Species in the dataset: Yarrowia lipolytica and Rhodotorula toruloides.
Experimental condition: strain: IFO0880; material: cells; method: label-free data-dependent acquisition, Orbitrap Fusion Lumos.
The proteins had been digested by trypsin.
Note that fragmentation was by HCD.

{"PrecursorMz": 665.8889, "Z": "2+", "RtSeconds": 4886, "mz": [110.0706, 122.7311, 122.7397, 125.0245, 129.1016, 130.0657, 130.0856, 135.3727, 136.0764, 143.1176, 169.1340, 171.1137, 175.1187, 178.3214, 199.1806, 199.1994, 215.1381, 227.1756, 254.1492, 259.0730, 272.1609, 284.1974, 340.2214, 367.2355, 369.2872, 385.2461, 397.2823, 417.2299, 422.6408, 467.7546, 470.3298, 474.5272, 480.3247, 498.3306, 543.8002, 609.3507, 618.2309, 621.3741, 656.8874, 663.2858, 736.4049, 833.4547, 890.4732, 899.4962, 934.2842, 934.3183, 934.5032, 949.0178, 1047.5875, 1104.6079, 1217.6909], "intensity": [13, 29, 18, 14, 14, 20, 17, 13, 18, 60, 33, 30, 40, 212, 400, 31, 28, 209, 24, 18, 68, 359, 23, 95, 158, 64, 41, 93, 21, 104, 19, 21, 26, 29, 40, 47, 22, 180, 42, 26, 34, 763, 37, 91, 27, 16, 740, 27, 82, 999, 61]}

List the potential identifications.
1. ILGITPDYGLLR 0.99

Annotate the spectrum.
1104.6079 (y10), 833.4547 (y7), 934.5032 (y8), 199.1806 (a2), 284.1974 (b3), 227.1756 (b2), 621.3741 (y5), 369.2872 (a4), 467.7546 (y8^2+), 417.2299 (y7^2+), 1047.5875 (y9), 272.1609 (GIT internal), 385.2461 (LGIT internal), 1217.6909 (y11), 143.1176 (LG-CO internal), 609.3507 (y11^2+), 656.8874 (parent-H2O^2+), 397.2823 (b4), 175.1187 (y1), 543.8002 (y10-H2O^2+), 736.4049 (y6), 171.1137 (LG internal), 498.3306 (b5), 215.1381 (IT internal), 480.3247 (b5-H2O), 254.1492 (GIT-H2O internal), 136.0764 (immonium Y)

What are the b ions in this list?
b2, b3, b4 and b5.

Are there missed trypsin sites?
There are none.

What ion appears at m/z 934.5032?
The peak at m/z 934.5032 is y8: the last 8 residues (TPDYGLLR), charge 1+.